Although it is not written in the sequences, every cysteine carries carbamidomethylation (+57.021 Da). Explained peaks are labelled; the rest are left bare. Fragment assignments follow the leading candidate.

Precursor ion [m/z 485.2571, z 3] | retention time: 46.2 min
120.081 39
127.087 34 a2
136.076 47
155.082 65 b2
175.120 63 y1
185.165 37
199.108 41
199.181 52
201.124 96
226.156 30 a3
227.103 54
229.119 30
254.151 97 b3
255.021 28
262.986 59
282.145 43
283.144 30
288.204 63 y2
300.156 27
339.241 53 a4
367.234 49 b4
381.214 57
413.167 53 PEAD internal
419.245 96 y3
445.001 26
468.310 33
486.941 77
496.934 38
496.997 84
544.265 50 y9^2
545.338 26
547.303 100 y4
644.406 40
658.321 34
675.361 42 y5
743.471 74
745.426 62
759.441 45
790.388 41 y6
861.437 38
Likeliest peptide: GPVLPEADQQMLR (near certain)
Modified residues: none; Formula: C62H104N18O20S; Backbone bonds with an ion: 9 of 12; Source protein: Autophagy-related protein 2 homolog B (ATG2B, Q96BY7); Residues: 1398-1410; Species: Homo sapiens; Precursor neutral mass: 1452.749 Da

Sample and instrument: Sample species: Homo sapiens. The proteins underwent trypsin digestion. Fragmentation method: HCD.